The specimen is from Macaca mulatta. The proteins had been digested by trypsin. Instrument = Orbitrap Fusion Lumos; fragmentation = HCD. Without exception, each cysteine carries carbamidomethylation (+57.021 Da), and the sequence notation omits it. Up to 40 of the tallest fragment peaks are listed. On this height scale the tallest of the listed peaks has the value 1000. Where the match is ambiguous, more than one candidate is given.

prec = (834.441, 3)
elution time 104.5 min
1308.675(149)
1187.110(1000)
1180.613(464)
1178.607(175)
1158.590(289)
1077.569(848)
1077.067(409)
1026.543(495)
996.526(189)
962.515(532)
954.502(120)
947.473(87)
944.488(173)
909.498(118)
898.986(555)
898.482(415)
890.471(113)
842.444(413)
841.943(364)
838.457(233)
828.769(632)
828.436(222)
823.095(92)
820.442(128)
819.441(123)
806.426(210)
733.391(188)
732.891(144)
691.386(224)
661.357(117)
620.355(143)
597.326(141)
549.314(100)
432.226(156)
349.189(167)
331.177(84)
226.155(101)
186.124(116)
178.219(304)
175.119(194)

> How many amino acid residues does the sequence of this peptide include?
Residue count: 22.

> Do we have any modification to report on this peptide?
No, there is none to report.

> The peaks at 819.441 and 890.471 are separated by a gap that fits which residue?
They sit 71.030 apart, and that matches alanine (A) (residue mass 71.037).

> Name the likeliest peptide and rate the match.
- KGYTQQLAFRQPSSAFAAFLNR - 0.99

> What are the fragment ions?
| m/z | ion |
|---|---|
| 175.119 | y1+ |
| 186.124 | b2+ |
| 331.177 | b3-H2O+ |
| 349.189 | b3+ |
| 432.226 | b4-H2O+ |
| 549.314 | y4+ |
| 597.326 | b10++ |
| 620.355 | y5+ |
| 661.357 | b11++ |
| 691.386 | y6+ |
| 732.891 | y13++ |
| 733.391 | y13++ iso1 |
| 806.426 | y14++ |
| 819.441 | b7+ |
| 820.442 | b7+ iso1 |
| 828.436 | p-H2O+++ |
| 828.769 | p-NH3+++ |
| 838.457 | y7+ |
| 841.943 | y15++ |
| 842.444 | y15++ iso1 |
| 890.471 | b8+ |
| 898.482 | y16++ |
| 898.986 | y16++ iso1 |
| 909.498 | y8+ |
| 962.515 | y17++ |
| 996.526 | y9+ |
| 1026.543 | y18++ |
| 1077.067 | y19++ |
| 1077.569 | y19++ iso1 |
| 1158.590 | y20++ |
| 1178.607 | y21-NH3++ |
| 1180.613 | y11+ |
| 1187.110 | y21++ |
| 1308.675 | y12+ |

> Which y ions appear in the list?
y1, y4, y5, y6, y7, y8, y9, y11, y12, y13, y14, y15, y16, y17, y18, y19, y20 and y21.

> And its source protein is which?
Complement C3 (C3, H9EXI6), residues 1051 to 1072 (not unique: other genes encoding it, 1).

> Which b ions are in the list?
b2, b3, b7, b8, b10 and b11.